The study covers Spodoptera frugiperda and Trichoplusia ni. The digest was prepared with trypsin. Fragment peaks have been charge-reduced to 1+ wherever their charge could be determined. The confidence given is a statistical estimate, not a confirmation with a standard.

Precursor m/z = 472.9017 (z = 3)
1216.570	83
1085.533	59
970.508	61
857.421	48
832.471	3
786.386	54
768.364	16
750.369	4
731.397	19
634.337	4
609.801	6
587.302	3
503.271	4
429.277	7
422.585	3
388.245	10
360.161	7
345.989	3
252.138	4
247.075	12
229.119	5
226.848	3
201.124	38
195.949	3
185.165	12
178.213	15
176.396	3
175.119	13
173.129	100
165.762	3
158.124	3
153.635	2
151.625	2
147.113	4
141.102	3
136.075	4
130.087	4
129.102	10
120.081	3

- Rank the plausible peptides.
  1. SLMDIAPADN[Deamidated]GRR, probability 98%

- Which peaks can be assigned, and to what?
  173.13 a2 | 175.12 y1 | 201.12 b2 | 229.12 internal-DI | 247.08 internal-MD | 252.14 y4++ | 360.16 internal-LMD | 388.25 y3 | 503.27 y4 | 786.39 y7 | 857.42 y8 | 970.51 y9 | 1085.53 y10 | 1216.57 y11

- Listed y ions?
  y1, y3, y4, y7, y8, y9, y10 and y11.

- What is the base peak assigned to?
  At m/z 173.129 the ion is a2, which denotes the first 2 residues (SL), charge 1+, minus CO.

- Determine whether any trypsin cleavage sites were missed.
  Yes, 1; the enzyme did not cut after R12.

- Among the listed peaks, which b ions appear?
  b2.